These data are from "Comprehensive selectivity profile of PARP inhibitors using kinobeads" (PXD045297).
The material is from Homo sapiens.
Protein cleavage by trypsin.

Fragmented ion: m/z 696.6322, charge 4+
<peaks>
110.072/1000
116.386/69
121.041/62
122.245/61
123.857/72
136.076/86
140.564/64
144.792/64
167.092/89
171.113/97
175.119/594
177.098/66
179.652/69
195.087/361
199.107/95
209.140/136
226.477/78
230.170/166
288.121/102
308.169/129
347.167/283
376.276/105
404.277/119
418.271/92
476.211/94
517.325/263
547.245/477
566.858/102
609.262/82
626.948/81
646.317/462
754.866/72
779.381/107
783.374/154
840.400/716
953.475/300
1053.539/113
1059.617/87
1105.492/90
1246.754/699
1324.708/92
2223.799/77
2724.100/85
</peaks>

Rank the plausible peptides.
[+229.1629]-K[+229.1629]TFPTVNPTTGEVIGHVAEGDR, 0.99

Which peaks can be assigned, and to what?
110.072 [H immonium]; 167.092 [internal GH-CO]; 171.113 [internal IG]; 175.119 [y1]; 195.087 [internal GH]; 199.107 [internal PT]; 230.170 [whole tag]; 288.121 [internal TGE]; 308.169 [internal IGH]; 347.167 [y3]; 418.271 [b3++]; 476.211 [y4]; 517.325 [b5++]; 547.245 [y5]; 566.858 [b6++]; 646.317 [y6]; 783.374 [y7]; 840.400 [y8]; 953.475 [y9]; 1246.754 [b7]

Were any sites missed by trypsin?
Cleavage did not occur after K1; the total is 1.

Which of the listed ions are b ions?
b3, b5, b6 and b7.

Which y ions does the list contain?
y1, y3, y4, y5, y6, y7, y8 and y9.

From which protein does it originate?
Aldehyde dehydrogenase X, mitochondrial (ALDH1B1, P30837), residues 52 to 73.